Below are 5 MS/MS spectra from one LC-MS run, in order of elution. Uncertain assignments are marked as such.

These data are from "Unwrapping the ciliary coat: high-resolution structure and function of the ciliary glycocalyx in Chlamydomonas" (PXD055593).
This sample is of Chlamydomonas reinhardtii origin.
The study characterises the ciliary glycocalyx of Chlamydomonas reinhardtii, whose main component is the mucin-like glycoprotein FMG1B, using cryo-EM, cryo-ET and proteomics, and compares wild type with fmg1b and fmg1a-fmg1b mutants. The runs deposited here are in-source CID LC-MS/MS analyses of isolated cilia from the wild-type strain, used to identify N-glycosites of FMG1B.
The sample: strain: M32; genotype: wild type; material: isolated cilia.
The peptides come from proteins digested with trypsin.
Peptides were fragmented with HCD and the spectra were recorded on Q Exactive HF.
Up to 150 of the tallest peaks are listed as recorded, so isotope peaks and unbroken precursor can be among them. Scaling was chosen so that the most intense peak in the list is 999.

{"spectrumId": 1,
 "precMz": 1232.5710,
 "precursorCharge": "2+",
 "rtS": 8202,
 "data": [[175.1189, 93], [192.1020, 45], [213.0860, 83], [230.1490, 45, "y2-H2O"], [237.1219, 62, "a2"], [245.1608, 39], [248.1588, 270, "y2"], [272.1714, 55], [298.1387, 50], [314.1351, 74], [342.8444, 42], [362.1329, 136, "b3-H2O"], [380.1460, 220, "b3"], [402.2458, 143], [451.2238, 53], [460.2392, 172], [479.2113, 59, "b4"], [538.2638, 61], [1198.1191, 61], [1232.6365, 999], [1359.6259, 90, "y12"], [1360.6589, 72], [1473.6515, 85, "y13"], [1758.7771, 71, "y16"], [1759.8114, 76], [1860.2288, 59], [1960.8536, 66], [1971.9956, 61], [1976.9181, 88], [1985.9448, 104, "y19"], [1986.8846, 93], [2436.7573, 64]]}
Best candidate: YTDVAGVDAVNPFTSC[Carbamidomethyl]ALTPDTK with a sodium ion in place of a proton (+21.982 Da); the site is not settled (prob. 40%)

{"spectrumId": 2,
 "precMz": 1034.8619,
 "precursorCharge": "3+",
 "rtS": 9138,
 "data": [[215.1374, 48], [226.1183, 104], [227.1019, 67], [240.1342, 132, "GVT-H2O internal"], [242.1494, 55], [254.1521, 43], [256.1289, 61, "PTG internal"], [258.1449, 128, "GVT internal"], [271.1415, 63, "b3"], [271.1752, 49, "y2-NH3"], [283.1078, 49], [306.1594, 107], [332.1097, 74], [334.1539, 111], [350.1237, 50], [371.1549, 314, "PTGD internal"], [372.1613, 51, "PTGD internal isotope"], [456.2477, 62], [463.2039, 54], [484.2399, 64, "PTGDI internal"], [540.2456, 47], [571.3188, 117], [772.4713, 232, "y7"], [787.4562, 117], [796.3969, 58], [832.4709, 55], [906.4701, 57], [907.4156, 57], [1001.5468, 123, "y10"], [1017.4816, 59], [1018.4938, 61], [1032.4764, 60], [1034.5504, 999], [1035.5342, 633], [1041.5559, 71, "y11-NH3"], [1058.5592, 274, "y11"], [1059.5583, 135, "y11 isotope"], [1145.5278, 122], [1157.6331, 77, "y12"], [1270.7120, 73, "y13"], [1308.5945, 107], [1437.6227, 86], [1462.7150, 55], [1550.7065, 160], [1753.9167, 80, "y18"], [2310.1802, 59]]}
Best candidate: GNVQMGVTATC[Carbamidomethyl]EVPTGDILVGGGDGSLQVLR selected as M+2 (prob. 60%)

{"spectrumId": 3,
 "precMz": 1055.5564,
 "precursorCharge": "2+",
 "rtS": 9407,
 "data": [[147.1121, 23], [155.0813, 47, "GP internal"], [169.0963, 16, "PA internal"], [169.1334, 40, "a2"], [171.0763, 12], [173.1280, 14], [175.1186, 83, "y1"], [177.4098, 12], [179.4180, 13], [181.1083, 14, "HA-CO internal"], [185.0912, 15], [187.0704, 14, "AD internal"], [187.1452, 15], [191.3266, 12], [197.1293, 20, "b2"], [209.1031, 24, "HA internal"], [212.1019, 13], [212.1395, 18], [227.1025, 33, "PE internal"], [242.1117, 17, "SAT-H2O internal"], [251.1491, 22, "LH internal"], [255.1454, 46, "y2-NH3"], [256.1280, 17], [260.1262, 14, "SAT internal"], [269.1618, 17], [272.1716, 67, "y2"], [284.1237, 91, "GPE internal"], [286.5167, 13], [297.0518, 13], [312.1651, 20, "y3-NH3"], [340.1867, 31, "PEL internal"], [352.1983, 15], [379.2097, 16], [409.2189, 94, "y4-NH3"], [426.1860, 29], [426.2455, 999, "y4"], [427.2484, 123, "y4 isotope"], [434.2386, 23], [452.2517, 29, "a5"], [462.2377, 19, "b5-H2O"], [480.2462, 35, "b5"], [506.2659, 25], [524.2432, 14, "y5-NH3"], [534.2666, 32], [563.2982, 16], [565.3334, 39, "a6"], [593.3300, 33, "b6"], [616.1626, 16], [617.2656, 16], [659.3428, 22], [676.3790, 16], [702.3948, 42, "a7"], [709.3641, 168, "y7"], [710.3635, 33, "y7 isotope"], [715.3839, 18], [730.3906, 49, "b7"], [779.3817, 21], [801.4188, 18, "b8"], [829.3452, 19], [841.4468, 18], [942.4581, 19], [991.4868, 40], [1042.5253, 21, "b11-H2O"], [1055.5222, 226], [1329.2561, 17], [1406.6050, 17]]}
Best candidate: PVGPELHASATLIDPADPGPR (prob. 90%)
Modified residues: none | Theoretical neutral mass: 2109.0855 Da

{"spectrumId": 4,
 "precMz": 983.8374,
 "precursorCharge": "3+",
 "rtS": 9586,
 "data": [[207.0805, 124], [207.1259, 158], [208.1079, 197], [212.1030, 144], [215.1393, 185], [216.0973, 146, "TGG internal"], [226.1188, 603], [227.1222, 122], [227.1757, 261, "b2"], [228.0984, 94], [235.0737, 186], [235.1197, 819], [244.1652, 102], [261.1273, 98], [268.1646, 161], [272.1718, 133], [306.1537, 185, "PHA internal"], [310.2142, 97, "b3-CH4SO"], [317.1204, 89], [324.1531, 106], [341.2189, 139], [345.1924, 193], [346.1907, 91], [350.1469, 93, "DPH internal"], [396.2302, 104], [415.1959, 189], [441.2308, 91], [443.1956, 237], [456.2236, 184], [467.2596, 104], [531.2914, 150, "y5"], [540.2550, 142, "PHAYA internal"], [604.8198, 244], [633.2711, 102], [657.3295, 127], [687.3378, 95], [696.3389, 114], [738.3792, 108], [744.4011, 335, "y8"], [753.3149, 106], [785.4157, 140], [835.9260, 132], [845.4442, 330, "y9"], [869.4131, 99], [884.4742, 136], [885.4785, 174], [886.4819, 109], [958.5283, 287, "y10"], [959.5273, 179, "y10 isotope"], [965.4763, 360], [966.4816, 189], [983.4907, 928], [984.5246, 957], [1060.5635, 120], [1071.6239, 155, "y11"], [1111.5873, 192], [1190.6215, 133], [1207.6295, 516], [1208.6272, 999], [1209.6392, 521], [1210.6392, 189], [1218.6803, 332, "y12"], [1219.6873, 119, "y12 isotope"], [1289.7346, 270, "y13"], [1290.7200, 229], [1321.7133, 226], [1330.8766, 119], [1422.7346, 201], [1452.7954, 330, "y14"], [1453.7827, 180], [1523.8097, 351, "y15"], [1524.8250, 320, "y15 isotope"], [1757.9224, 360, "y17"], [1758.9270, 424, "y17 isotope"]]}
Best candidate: ILM[Oxidation]SGTESQLDPHAYAFLLTGGVGVAER selected as M+1 (prob. 90%)
Modified residues: oxidation on M3 | Theoretical neutral mass: 2947.4750 Da

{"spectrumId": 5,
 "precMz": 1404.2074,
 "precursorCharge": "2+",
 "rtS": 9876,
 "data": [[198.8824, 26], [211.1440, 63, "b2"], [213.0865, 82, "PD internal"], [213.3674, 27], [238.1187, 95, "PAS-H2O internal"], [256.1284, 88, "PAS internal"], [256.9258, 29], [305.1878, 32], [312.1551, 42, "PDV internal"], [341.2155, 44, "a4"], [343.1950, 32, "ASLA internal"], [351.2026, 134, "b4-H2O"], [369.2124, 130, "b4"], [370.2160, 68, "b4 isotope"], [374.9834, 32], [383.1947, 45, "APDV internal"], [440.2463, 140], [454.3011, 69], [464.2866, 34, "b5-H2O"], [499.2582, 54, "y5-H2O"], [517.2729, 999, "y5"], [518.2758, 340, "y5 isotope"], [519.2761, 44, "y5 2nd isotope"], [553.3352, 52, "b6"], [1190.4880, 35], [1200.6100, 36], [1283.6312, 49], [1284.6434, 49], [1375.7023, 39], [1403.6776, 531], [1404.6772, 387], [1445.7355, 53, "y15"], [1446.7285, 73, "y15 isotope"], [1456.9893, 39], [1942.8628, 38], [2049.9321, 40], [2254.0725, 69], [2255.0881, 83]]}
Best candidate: LPASLAPDVAYFDAGEASSLVVDPSTGR selected as M+2 (prob. 60%)